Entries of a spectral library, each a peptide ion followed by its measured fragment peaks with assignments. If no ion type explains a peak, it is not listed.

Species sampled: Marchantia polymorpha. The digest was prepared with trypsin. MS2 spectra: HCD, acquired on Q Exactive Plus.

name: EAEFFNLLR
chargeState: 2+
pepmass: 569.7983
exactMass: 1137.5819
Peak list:
102.055   3259 a1
120.081   10000 F immonium
158.092   189 y1-NH3
173.092   3345 a2
175.119   2834 y1
183.076   3516 b2-H2O
201.087   2214 b2
249.123   640 internal-EF-CO
262.118   574 internal-FN
267.148   737 internal-FF-CO
271.176   343 y2-NH3
277.118   880 internal-EF
288.202   1779 y2
295.145   284 internal-FF
312.118   2098 b3-H2O
323.189   261 y5-NH3++
330.129   947 b3
331.704   177 y5++
375.201   313 internal-FNL
396.723   185 y6-NH3++
401.287   1759 y3
405.238   226 y6++
409.186   374 internal-FFN
459.186   910 b4-H2O
498.304   572 y4-NH3
515.329   6187 y4
645.374   515 y5-NH3
662.397   8779 y5
792.438   356 y6-NH3
809.465   5928 y6
920.496   559 y7-H2O
921.486   290 y7-NH3
938.507   3684 y7
1009.538   533 y8
Conf.: 99%

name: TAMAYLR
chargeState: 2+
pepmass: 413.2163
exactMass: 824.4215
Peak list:
104.053   2686 M immonium
136.076   1559 Y immonium
145.097   10000 a2
158.092   612 y1-NH3
173.092   4919 b2
175.090   1035 internal-AM-CO
175.119   3474 y1
203.085   834 internal-AM
271.176   806 y2-NH3
288.203   1233 y2
451.267   2240 y3
505.281   597 y4-NH3
522.304   5737 y4
636.320   560 y5-NH3
653.343   9199 y5
724.375   1521 y6
Conf.: 99%

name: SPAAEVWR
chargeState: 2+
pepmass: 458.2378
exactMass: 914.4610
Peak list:
157.097   4822 a2
175.118   3870 y1
185.092   3589 b2
228.134   2014 a3
238.118   938 b3-H2O
240.133   491 internal-PAA
256.128   1643 b3
344.168   825 y2-NH3
361.195   949 y2
414.720   5107 y7++
460.262   1887 y3
589.309   2654 y4
660.346   6367 y5
731.384   10000 y6
Conf.: 99%

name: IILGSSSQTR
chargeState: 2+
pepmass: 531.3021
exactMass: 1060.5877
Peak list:
112.087   103 R-NH3 immonium
143.118   199 internal-LG-CO
171.113   349 internal-LG
175.119   728 y1
199.180   8379 a2
216.098   392 internal-SQ
227.175   4365 b2
258.143   188 internal-LGS
276.165   129 y2
324.158   161 y6-H2O++
340.259   187 b3
409.211   370 y8-H2O++
418.214   192 y8++
474.235   100 y4-NH3
491.257   388 y4
578.289   650 y5
665.320   1116 y6
704.330   312 y7-H2O
705.317   139 y7-NH3
722.341   5654 y7
817.422   716 y8-H2O
835.425   10000 y8
948.512   508 y9
Conf.: 99%

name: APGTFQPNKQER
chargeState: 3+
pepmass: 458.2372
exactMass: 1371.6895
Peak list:
101.071   777 Q immonium
112.087   356 R-NH3 immonium
120.081   2174 F immonium
127.087   836 internal-PG-CO
141.102   3508 a2
155.081   1030 internal-PG
169.097   1581 b2
175.119   2161 y1
212.102   470 internal-PN
256.129   840 internal-PGT
276.134   1300 internal-FQ
304.161   354 y2
377.695   430 y6-NH3++
386.208   2249 y6++
403.197   397 internal-PGTF
432.220   1211 y3
434.557   10000 y11+++
441.231   788 y7-H2O++
441.726   1189 y7-NH3++
523.771   959 y8++
531.255   797 internal-PGTFQ
560.314   770 y4
593.801   1456 y10-H2O++
594.296   1688 y10-NH3++
602.806   8286 y10++
642.328   487 y11-H2O++
651.333   1908 y11++
674.356   641 y5
754.383   693 y6-NH3
771.409   7031 y6
899.471   584 y7
Conf.: 99%

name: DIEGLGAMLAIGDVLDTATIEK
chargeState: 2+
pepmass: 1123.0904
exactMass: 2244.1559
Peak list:
129.102   1691 y1-H2O
201.123   2184 a2
229.117   1233 b2
415.179   2581 b4
490.289   1107 y4
528.263   1110 b5
656.321   3027 b7
662.367   1429 y6
787.361   2827 b8
900.440   1438 b9
971.479   2651 b10
1104.574   2164 y10
1161.591   10000 y11
1274.680   5518 y12
1345.705   6558 y13
1458.781   2991 y14
1717.894   1953 y17
Conf.: 99%